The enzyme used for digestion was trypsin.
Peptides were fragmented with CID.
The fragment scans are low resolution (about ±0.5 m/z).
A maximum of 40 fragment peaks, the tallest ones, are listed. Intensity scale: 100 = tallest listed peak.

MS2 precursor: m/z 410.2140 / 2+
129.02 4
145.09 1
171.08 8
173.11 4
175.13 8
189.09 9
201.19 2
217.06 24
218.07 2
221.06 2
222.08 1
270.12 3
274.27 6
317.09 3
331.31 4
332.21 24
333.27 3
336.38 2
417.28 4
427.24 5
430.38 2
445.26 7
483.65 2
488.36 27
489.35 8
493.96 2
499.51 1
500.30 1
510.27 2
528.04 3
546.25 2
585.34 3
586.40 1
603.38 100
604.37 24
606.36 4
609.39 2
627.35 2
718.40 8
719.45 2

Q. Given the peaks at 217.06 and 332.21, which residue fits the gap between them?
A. The interval measures 115.15 and matches aspartate (D), residue mass 115.03.

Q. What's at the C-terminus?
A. Arginine (R).

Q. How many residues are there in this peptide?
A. It contains 7 residues.

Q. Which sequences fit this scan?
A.
1. TDDLTVR (very high, 99%)

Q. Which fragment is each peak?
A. {"y5": 603.38, "y4": 488.36, "y5 isotope": 604.37, "b2": 217.06, "b3": 332.21, "a2": 189.09, "y1": 175.13, "y6": 718.40, "y4 isotope": 489.35, "b4": 445.26, "y2": 274.27, "b4-H2O": 427.24, "a4": 417.28, "y5-H2O": 585.34, "y6 isotope": 719.45, "b5": 546.25, "b6-H2O": 627.35}

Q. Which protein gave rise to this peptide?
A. Uncharacterized protein (B9G79_14770, A0A1Z3NBB9, Bdellovibrio bacteriovorus), residues 296 to 302.

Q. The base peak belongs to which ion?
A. The ion y5 accounts for m/z 603.38: the last 5 residues (DLTVR), charge 1+.